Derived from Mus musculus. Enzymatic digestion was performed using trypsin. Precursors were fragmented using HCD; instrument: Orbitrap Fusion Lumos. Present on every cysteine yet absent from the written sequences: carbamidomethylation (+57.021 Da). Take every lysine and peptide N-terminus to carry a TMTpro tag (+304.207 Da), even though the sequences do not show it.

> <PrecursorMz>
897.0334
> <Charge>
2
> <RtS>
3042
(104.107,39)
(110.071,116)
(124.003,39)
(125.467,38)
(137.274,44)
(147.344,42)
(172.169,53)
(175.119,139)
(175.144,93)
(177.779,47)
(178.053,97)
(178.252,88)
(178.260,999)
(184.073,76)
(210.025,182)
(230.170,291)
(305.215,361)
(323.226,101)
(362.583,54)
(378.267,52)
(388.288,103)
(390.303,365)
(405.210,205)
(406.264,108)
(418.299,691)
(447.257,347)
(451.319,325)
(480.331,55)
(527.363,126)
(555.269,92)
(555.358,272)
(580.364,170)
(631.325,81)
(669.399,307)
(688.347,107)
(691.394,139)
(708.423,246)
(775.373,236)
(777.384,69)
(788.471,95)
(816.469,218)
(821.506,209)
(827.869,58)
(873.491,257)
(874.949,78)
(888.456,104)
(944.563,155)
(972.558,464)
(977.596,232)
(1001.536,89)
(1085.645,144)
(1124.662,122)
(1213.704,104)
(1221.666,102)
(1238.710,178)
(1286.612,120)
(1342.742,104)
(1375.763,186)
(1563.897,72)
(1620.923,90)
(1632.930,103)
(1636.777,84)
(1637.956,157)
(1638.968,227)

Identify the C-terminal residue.
K (lysine).

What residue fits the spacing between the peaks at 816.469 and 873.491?
The spacing comes out at 57.022. That corresponds to glycine (G), residue mass 57.021.

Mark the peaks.
451.32 is y1 +K | 580.36 is y2 +E | 708.42 is y3 +Q | 821.51 is y4 +I | 977.60 is y6 +GV | 1124.66 is y7 +F | 1238.71 is y8 +N | 1375.76 is y9 +H | 418.30 is b1 +I | 555.36 is b2 +H | 669.40 is b3 +N | 816.47 is b4 +F | 873.49 is b5 +G | 972.56 is b6 +V | 1085.65 is b7 +I | 1213.70 is b8 +Q | 1342.74 is b9 +E | 691.39 is y3-NH3 | 390.30 is a1 | 527.36 is a2 | 788.47 is a4 | 944.56 is a6 | 110.07 is Imm-H | 305.22 is cleaved tag

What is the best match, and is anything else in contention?
1. IHNFGVIQEK (very strong, 99%)

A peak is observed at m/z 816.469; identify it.
The signal at m/z 816.469 is annotated b4: the first 4 residues (IHNF), charge 1+.

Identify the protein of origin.
Very long-chain specific acyl-CoA dehydrogenase, mitochondrial (Acadvl, P50544), residues 374 to 383.

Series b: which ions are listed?
b1, b2, b3, b4, b5, b6, b7, b8 and b9.

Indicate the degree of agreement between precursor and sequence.
+1.7 ppm, based on a calculated m/z of 897.0319.